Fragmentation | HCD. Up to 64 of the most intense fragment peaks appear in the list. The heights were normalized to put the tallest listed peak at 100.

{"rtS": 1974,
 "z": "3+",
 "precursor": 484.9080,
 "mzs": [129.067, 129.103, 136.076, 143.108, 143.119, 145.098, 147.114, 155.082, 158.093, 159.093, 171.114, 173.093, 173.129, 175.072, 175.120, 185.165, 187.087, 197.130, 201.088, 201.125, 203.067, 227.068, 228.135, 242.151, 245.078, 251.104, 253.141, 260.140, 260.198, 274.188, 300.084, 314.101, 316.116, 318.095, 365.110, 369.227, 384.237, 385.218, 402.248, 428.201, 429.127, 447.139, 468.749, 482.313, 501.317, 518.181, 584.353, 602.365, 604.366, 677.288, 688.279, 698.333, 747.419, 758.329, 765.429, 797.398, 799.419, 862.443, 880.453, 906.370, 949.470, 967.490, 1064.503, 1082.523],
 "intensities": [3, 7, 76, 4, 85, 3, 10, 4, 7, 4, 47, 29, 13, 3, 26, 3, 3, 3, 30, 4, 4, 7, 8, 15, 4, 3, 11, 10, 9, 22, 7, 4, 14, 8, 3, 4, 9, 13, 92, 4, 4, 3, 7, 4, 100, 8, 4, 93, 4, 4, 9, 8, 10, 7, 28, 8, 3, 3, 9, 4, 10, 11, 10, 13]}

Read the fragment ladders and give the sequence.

Given a precursor m/z of 484.9080 and a charge of 3+, the neutral mass equals 1451.702 Da.

y ladder (C-terminus first), start = water + proton (19.018):
y1 175.120: +156.102 = R
y2 274.188: +99.068 = V
y3 402.248: +128.060 = Q
y4 501.317: +99.069 = V
y5 602.365: +101.048 = T
y6 765.429: +163.064 = Y
y7 880.453: +115.024 = D
y8 967.490: +87.037 = S
y9 1082.523: +115.033 = D
Final y -> MH+: 370.19 = a stretch of undetermined residues

b series, read from the N-terminus, beginning at a proton (1.007):
b2 171.114: +170.107 = a mass that would fit A + V, or G + L/I
b3 242.151: +71.037 = A
b? 688.279: +446.128 = a stretch of undetermined residues

b 242.151 plus y 1082.523 differs from the neutral mass plus two protons by 129.04 = E

These steps get as far as <170.107>AEDSDYTVQVR, leaving the gaps open.

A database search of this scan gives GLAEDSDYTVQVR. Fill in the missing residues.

170.107 = GL (calculated 170.106)
The whole peptide comes to 1451.689 Da, against 1451.702 measured.

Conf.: 99%
Ion assignments:
501.32 y4
602.37 y5
402.25 y3
143.12 a2
136.08 Y immonium
171.11 b2
201.09 int. AE
173.09 int. AE-CO
765.43 y6
175.12 y1
274.19 y2
242.15 b3
316.12 int. AED
173.13 int. TV-CO
385.22 y3-NH3
1082.52 y9
967.49 y8
1064.50 y9-H2O
949.47 y8-H2O
747.42 y6-H2O
688.28 b7
384.24 y3-H2O
880.45 y7
318.10 int. DSD
228.14 int. VQ
300.08 int. DSD-H2O
227.07 int. ED-H2O
158.09 y1-NH3
584.35 y5-H2O
428.20 y11+++
201.13 int. TV
245.08 int. ED
203.07 int. DS
447.14 int. EDSD
862.44 y7-H2O
175.07 int. DS-CO